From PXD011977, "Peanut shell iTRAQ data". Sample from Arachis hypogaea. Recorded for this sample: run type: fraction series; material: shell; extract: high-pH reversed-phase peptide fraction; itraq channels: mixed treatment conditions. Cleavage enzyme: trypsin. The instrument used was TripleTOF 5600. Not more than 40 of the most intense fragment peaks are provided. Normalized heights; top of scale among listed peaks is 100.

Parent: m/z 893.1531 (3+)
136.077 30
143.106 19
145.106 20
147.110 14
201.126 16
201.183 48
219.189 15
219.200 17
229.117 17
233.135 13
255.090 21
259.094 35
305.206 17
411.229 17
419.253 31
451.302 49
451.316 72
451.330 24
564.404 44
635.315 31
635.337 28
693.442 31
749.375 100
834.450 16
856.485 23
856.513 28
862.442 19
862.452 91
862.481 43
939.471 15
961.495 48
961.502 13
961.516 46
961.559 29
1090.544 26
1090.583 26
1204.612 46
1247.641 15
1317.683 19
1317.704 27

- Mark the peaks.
  136.08  Imm-Y
229.12  internal VE
419.25  b1
451.32  y1
564.40  y2
635.34  b3
693.44  y3
749.38  b4
856.51  y4
862.45  b5
961.52  b6
1090.58  b7
1204.61  b8
1247.64  y7
1317.70  b9

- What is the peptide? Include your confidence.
  [+304.2054]-NTDNLVENLLDFEYELK[+304.2054] 99%

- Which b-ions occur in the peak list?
  b1, b3, b4, b5, b6, b7, b8 and b9.

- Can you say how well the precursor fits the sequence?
  Calculated m/z 893.1442 implies an error of +10.0 ppm.

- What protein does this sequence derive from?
  mRNA-decapping enzyme-like protein (Ahy_A06g028295, A0A445CQR8), residues 84 to 100 (shared; other genes: 1).